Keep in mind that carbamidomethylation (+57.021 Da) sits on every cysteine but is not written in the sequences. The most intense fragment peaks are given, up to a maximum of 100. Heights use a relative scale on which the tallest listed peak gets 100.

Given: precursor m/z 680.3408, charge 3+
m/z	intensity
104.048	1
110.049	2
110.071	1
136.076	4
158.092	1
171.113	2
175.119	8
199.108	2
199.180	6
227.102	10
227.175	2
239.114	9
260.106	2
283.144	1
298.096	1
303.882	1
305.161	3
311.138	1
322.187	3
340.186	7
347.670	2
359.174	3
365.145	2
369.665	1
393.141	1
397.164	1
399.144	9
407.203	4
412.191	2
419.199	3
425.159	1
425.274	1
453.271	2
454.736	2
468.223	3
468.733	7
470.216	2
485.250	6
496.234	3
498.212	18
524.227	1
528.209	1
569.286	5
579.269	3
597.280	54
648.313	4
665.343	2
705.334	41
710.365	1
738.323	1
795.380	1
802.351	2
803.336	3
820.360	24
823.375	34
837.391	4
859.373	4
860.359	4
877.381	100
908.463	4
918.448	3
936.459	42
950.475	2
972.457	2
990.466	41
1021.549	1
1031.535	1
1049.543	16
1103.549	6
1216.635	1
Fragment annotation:
y1 +R 175.12
y2 +F 322.19
y3 +Y 485.25
y4 +Y 648.31
y5 +G 705.33
y6 +N(+0.98) 820.36
y7 +G 877.38
y8 +I 990.47
y9 +I 1103.55
y10 +L 1216.64
b2 +TH 239.11
b3 +C 399.14
b4 +V 498.21
b5 +V 597.28
b6^2+ +P 347.67
b7 +E 823.38
b7^2+ 412.19
b8 +L 936.46
b8^2+ 468.73
b9 +I 1049.54
y1-NH3 158.09
y2-NH3 305.16
y3-NH3 468.22
y6-NH3 803.34
y7-NH3 860.36
b5-H2O 579.27
b8-H2O 918.45
b9-H2O 1031.54
a4 470.22
a5 569.29
a7 795.38
a8 908.46
a9 1021.55
int IG 171.11
int PE-CO 199.11
int LI-CO 199.18
int PE 227.10
int LI 227.18
int CV 260.11
int YF-CO 283.14
int HC 298.10
int YF 311.14
int PEL 340.19
int CVV 359.17
int GN(+0.98)GY 393.14
int HCV 397.16
int PELI 453.27
int HCVV 496.23
imm. H 110.07
imm. Y 136.08
Proposed peptide: THCVVPELIIGN(+0.98)GYYFR
Confidence: almost certain, 99%
Molecular formula: C94H139N23O26S
Precursor mass error: +1.1 ppm
Matched intensity: 93%
Cleavages seen: 15 of 16
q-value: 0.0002
Protein: Myosin-binding protein C, cardiac-type (MYBPC3, Q14896)
Protein's organism: Homo sapiens
Precursor neutral mass: 2038.001 Da

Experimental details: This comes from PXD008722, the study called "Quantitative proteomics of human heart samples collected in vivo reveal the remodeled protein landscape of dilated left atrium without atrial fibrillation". The sample was taken from Homo sapiens. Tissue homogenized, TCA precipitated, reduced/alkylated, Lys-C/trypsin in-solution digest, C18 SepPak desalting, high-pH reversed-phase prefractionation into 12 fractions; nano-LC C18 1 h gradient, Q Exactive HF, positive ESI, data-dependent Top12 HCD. Sample details: material: right atrium biopsy; clinical group: mitral valve regurgitation; fraction: 4. Proteolytic enzyme: trypsin. Ions fragmented via HCD.